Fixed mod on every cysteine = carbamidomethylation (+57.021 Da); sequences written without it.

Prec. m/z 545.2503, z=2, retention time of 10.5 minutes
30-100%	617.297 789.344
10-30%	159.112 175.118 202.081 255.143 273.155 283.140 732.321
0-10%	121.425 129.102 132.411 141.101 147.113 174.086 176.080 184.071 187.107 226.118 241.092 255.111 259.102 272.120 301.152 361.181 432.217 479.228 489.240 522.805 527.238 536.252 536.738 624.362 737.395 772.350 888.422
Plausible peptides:
- GGSVGDAGGAADR 99%
PTMs: none; Formula: C41H68N16O19; Calculated mass: 1088.4847 Da; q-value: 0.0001; Organism: Caenorhabditis elegans
Explained peaks: 159.112 is internal SV-CO, 174.086 is a3, 175.118 is y1, 184.071 is b3-H2O, 187.107 is internal SV, 202.081 is b3, 272.120 is internal VGD, 273.155 is a4, 283.140 is b4-H2O, 301.152 is b4, 361.181 is y3, 432.217 is y4, 489.240 is y5, 536.738 is parent-NH3++, 617.297 is y7, 732.321 is y8, 789.344 is y9

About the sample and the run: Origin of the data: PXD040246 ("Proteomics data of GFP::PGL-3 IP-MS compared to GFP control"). Sample from Caenorhabditis elegans. Sample details: material: embryos; treatment: heat stress (26 °C); extract: GFP-Trap immunoprecipitation. Proteins were cut into peptides with trypsin. Fragmentation: HCD; instrument: Orbitrap Exploris 480.